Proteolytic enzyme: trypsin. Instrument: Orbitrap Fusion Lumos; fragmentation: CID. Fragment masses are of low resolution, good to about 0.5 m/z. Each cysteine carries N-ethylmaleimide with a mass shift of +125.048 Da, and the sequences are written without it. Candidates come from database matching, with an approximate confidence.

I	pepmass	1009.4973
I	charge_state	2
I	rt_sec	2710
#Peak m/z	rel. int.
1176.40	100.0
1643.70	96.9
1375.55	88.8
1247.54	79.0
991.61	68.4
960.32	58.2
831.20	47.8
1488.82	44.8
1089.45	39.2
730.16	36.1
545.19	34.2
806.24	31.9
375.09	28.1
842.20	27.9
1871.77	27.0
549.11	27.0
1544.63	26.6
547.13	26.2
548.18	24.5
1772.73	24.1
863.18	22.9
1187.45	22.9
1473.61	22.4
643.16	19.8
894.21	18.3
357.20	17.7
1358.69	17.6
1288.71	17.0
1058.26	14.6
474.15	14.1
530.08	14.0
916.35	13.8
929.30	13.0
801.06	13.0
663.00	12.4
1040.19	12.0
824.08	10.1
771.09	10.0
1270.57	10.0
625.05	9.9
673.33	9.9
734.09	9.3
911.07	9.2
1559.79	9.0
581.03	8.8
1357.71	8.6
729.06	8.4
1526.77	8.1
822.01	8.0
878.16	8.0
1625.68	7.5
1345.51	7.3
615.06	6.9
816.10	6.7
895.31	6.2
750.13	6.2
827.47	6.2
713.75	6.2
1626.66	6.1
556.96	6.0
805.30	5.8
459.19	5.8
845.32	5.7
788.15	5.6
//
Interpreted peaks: y3 +EVK at 375.09 | y4 +V at 474.15 | y5 +A at 545.19 | y6 +Q at 673.33 | y7 +G at 730.16 | y8 +T at 831.20 | y9 +E at 960.32 | y10 +E at 1089.45 | y11 +S at 1176.40 | y12 +A at 1247.54 | y13 +Q at 1375.55 | y14 +I at 1488.82 | y15 +A at 1559.79 | b4 at 459.19 | b5 +A at 530.08 | b6 +I at 643.16 | b8 +QA at 842.20 | b9 +S at 929.30 | b10 +E at 1058.26 | b11 +E at 1187.45 | b13 +TG at 1345.51 | b14 +Q at 1473.61 | b15 +A at 1544.63 | b16 +V at 1643.70 | b17 +E at 1772.73 | b18 +V at 1871.77 | y3-H2O at 357.20 | y16-H2O²⁺ at 822.01 | b16-H2O at 1625.68
Putative IDs:
  VEETAIQASEETGQAVEVK	almost certain
Modifications: none | Error: -2.5 ppm | Intensity explained: 67% | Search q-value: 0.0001 | Measured neutral mass: 2016.980 Da | Residues the ladder does not order: V1-T4